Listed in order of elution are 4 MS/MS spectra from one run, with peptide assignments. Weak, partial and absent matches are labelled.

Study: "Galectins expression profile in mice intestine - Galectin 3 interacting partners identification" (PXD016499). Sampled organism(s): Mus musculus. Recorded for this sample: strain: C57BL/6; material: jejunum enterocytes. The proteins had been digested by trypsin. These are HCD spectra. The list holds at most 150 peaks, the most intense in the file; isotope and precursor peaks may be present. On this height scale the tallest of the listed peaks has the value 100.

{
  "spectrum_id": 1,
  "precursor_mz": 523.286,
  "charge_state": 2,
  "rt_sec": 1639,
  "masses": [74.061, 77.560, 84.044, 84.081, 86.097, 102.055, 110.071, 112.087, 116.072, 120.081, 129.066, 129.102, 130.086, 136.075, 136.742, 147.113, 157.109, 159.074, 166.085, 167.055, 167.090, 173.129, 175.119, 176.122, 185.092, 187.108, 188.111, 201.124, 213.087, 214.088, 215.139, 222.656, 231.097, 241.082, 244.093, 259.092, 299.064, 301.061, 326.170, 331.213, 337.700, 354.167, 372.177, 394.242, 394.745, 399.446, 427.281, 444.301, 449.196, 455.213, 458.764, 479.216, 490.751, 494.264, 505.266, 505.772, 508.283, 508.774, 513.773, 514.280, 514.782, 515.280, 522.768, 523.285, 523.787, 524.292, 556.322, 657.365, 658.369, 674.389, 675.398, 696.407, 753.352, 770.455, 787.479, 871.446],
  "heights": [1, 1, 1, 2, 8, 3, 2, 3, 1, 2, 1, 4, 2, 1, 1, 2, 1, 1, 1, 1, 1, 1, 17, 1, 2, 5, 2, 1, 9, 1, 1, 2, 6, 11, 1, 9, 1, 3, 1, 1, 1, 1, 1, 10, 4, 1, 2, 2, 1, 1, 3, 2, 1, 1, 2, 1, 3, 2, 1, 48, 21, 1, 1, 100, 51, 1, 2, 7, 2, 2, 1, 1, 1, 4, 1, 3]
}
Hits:
1) (ac)-SEITELRR (confidence 0.90)
Molecular formula: C43H76N14O16
Residues whose order the peaks leave open: T4-E5, L6-R7
Marked peaks: 74.06 = imm T; 84.04 = imm E-H2O; 86.10 = imm L/I; 102.06 = a1; 112.09 = imm R-NH3; 157.11 = y1-H2O; 175.12 = y1; 176.12 = y1 iso1; 215.14 = IT internal; 231.10 = a2; 241.08 = b2-H2O; 259.09 = b2; 337.70 = y5++; 354.17 = b3-H2O; 372.18 = b3; 394.24 = y6++; 394.75 = y6++ iso1; 427.28 = y3-NH3; 444.30 = y3; 455.21 = b4-H2O; 458.76 = y7++; 514.28 = precursor-H2O++; 514.78 = precursor-H2O++ iso1; 515.28 = precursor-H2O++ iso2; 523.29 = precursor++; 523.79 = precursor++ iso1; 524.29 = precursor++ iso2; 556.32 = y4-NH3; 657.37 = y5-NH3; 658.37 = y5-NH3 iso1; 674.39 = y5; 675.40 = y5 iso1; 770.46 = y6-NH3; 787.48 = y6; 871.45 = b7

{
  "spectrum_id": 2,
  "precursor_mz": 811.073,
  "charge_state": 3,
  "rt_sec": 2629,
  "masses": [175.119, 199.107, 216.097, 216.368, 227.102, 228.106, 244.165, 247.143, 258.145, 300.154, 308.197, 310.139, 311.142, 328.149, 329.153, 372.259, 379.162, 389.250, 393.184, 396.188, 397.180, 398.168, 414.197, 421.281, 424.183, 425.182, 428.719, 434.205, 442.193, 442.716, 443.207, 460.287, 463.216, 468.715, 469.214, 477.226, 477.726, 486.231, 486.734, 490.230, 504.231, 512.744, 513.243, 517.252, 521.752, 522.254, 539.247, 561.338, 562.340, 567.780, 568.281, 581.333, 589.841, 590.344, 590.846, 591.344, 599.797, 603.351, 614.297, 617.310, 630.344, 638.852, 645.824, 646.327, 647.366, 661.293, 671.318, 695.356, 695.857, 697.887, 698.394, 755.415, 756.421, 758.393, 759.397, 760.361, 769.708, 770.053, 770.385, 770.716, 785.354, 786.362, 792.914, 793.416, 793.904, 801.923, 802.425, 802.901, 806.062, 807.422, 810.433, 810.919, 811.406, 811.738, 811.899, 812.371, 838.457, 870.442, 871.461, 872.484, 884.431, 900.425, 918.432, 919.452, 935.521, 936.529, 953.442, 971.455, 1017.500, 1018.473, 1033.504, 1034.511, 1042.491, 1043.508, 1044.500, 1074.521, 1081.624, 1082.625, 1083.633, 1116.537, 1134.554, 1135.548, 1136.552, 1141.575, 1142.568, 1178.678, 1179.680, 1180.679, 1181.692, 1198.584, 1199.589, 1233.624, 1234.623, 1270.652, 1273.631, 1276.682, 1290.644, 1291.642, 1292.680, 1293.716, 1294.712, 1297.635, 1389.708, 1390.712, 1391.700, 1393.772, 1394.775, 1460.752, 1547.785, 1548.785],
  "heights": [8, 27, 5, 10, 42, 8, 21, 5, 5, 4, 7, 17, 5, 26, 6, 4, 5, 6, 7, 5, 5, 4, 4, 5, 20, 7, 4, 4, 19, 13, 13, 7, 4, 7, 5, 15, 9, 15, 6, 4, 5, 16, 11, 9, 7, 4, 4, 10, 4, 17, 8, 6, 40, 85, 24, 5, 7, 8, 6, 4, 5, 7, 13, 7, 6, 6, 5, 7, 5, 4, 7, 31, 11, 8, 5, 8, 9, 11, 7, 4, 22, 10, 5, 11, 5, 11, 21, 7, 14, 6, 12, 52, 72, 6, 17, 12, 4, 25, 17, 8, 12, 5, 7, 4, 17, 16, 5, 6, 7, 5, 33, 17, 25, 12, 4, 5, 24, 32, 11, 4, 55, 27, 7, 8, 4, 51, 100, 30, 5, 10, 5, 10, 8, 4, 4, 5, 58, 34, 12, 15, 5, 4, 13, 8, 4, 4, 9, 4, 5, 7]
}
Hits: unassigned

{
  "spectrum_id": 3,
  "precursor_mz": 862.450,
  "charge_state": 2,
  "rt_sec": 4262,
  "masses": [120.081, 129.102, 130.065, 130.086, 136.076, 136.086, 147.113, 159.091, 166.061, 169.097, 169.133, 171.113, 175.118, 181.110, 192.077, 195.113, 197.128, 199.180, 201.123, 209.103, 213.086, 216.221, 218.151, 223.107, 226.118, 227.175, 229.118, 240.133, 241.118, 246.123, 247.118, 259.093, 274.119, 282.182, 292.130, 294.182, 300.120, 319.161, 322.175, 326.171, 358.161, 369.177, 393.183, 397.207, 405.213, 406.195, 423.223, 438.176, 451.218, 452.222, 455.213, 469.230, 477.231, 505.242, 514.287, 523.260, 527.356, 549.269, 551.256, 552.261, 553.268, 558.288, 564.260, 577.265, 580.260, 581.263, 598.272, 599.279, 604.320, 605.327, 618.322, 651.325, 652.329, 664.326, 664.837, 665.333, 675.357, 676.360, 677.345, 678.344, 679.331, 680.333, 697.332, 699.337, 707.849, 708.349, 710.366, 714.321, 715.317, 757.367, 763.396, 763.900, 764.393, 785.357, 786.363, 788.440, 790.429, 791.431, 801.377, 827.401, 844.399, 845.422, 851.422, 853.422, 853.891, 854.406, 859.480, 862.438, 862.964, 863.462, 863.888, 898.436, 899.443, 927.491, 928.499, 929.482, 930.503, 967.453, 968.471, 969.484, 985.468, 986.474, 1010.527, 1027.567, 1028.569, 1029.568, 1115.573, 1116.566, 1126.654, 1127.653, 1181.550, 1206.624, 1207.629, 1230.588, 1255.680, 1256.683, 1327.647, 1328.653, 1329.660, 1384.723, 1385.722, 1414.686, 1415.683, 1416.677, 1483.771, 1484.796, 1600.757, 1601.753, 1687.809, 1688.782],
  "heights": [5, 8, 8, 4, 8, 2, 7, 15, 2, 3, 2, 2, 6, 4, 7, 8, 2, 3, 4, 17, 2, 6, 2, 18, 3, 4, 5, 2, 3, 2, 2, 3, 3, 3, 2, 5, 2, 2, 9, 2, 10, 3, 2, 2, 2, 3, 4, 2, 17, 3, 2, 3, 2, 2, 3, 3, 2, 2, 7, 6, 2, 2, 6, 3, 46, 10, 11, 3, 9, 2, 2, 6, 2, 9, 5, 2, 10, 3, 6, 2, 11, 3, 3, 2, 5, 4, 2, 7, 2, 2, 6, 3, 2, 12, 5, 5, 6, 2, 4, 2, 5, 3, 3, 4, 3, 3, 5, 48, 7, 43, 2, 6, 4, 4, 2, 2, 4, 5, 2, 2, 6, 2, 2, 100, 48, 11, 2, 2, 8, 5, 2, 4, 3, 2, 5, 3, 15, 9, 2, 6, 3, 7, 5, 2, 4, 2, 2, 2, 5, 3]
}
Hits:
1) (ac)-TPVEEVPAAIAPFQGR (confidence 0.75)
Marked peaks: 120.08 = imm F; 169.10 = PA internal; 169.13 = PV-CO internal; 175.12 = y1; 197.13 = PV internal; 201.12 = VE-CO internal; 223.11 = b2-H2O; 229.12 = VE internal; 240.13 = PAA internal; 241.12 = b2; 259.09 = EE internal; 282.18 = IAP internal; 322.18 = b3-H2O; 326.17 = PVE internal; 358.16 = VEE internal; 397.21 = EVPA internal; 451.22 = b4-H2O; 452.22 = b4-H2O iso1; 455.21 = PVEE internal; 469.23 = b4; 514.29 = y10++; 580.26 = b5-H2O; 581.26 = b5-H2O iso1; 598.27 = b5; 599.28 = b5 iso1; 604.32 = y5; 605.33 = y5 iso1; 675.36 = y6; 676.36 = y6 iso1; 679.33 = b6-H2O; 680.33 = b6-H2O iso1; 788.44 = y7; 859.48 = y8; 1027.57 = y10; 1028.57 = y10 iso1; 1029.57 = y10 iso2; 1255.68 = y12; 1256.68 = y12 iso1; 1384.72 = y13; 1385.72 = y13 iso1

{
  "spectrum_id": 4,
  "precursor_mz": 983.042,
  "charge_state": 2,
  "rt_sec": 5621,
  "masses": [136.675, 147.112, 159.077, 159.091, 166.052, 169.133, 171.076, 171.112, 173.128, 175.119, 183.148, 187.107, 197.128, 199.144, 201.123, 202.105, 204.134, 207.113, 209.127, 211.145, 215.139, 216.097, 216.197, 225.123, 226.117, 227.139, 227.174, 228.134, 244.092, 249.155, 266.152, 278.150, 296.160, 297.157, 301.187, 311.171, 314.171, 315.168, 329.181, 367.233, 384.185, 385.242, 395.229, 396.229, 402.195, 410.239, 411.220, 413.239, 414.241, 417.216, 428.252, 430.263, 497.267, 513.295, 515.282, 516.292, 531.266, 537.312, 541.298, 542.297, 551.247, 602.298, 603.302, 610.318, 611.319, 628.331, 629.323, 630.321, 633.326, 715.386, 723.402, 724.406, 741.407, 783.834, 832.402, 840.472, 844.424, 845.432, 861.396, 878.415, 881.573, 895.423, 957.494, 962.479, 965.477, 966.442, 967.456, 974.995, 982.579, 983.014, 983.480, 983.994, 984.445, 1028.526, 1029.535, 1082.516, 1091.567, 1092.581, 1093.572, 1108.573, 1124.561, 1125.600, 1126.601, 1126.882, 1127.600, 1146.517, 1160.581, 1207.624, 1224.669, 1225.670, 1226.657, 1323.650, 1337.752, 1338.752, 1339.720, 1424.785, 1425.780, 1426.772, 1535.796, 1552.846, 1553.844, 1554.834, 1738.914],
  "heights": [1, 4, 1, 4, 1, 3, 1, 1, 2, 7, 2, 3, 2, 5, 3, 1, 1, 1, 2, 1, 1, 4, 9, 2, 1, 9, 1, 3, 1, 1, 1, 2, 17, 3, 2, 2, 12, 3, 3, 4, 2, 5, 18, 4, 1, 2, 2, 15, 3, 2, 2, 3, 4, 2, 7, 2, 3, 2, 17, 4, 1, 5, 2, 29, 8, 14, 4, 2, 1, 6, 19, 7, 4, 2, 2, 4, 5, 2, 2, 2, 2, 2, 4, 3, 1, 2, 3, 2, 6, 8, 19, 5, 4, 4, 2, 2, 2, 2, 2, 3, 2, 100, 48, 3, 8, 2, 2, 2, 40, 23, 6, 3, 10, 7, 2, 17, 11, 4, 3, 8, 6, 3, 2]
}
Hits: none found